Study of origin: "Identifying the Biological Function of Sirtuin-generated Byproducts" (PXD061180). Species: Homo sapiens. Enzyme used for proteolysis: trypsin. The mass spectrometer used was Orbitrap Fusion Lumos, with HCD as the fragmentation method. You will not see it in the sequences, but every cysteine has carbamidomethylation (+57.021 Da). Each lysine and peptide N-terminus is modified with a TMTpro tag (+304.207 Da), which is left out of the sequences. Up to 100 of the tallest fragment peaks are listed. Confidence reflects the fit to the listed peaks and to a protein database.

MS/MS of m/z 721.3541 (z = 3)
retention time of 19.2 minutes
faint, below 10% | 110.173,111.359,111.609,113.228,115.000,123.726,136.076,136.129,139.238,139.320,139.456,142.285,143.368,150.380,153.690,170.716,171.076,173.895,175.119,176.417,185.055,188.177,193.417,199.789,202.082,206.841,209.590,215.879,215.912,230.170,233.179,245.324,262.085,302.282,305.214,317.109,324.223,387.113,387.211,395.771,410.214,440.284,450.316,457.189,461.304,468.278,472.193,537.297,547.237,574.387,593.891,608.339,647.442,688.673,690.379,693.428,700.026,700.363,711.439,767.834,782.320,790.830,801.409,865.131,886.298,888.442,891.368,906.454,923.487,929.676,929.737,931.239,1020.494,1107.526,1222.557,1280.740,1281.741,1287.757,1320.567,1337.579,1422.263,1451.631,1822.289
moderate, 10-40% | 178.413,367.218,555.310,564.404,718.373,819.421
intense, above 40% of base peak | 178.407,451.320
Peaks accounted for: 136.076 is Imm-Y, 202.082 is internal-SN, 262.085 is internal-NM(ox), 305.214 is whole tag, 317.109 is internal-NSD, 440.284 is a1, 451.320 is y1, 468.278 is b1, 537.297 is b2-H2O, 555.310 is b2, 564.404 is y2, 647.442 is y3-CH4SO, 690.379 is a3, 693.428 is y3-H2O, 700.026 is prec-CH4SO+++, 700.363 is b3-H2O, 711.439 is y3, 718.373 is b3, 801.409 is b4-H2O, 819.421 is b4, 888.442 is b5-H2O, 906.454 is b5, 923.487 is y5-NH3, 1020.494 is b6, 1107.526 is b7, 1222.557 is b8, 1337.579 is b9, 1451.631 is b10
Proposed sequence: YSYTSNSDDNM(ox)LK
ID confidence: very high, 99%
PTMs: oxidation on M11
Molecular formula: C80[13C]14H146N18[15N]4O33S
Calculated mass: 2161.0494 Da
Precursor error: -4.1 ppm
Share of listed intensity explained: 47%
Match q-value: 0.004
Source protein: BTB/POZ domain-containing adapter for CUL3-mediated RhoA degradation protein 3 (KCTD10, Q9H3F6)
Residues whose order the peaks leave open: none